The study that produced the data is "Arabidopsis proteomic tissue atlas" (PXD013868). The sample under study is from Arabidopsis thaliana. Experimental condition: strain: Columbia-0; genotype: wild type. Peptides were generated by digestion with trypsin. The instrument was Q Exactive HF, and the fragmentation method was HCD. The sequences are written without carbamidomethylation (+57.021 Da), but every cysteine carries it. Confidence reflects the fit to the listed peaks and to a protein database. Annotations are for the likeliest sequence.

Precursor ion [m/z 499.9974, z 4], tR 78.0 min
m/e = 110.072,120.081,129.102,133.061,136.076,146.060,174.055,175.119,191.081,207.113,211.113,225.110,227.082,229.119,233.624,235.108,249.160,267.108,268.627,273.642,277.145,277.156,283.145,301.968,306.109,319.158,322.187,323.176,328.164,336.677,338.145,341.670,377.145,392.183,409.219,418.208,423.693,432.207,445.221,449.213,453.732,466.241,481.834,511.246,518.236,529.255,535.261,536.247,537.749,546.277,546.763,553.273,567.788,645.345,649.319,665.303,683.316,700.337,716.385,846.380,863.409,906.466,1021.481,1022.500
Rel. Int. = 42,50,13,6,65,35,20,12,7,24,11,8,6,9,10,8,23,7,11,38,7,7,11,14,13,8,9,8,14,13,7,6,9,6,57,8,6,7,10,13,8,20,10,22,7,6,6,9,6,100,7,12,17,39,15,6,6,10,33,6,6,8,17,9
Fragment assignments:
| m/z | ion |
|---|---|
| 175.119 | y1 |
| 322.187 | y2 |
| 409.219 | y3 |
| 546.277 | y4 |
| 273.642 | y4 2+ |
| 645.345 | y5 |
| 323.176 | y5 2+ |
| 716.385 | y6 |
| 906.466 | y7 |
| 453.732 | y7 2+ |
| 1021.481 | y8 |
| 511.246 | y8 2+ |
| 567.788 | y9 2+ |
| 649.319 | y10 2+ |
| 466.241 | b4 |
| 233.624 | b4 2+ |
| 553.273 | b5 |
| 700.337 | b6 |
| 863.409 | b7 |
| 432.207 | b7 2+ |
| 529.255 | y4-NH3 |
| 445.221 | y7-NH3 2+ |
| 449.213 | b4-NH3 |
| 225.110 | b4-NH3 2+ |
| 535.261 | b5-H2O |
| 536.247 | b5-NH3 |
| 268.627 | b5-NH3 2+ |
| 683.316 | b6-NH3 |
| 341.670 | b6-H2O 2+ |
| 846.380 | b7-NH3 |
| 423.693 | b7-NH3 2+ |
| 537.749 | b9-NH3 2+ |
| 207.113 | SF-CO internal |
| 229.119 | LD internal |
| 235.108 | SF internal |
| 249.160 | YL-CO internal |
| 267.108 | EH internal |
| 277.156 | YL internal |
| 306.109 | DW[+3.9949] internal |
| 338.145 | AEH internal |
| 377.145 | DW[+3.9949]A internal |
| 392.183 | YLD internal |
| 110.072 | immonium H |
| 120.081 | immonium F |
| 136.076 | immonium Y |
Rank 1: KAEHSFYLDW[+3.9949]AVHSFR
Est. probability: 90%
Modified residues: oxidation to kynurenine on W10 | Chemical formula: C93H129N25O25 | Calculated monoisotopic mass: 1995.9591 Da | Precursor mass error: +0.7 ppm | Cleavages seen: 12 of 15 | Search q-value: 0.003 | Stretches of unproven order: K1-H4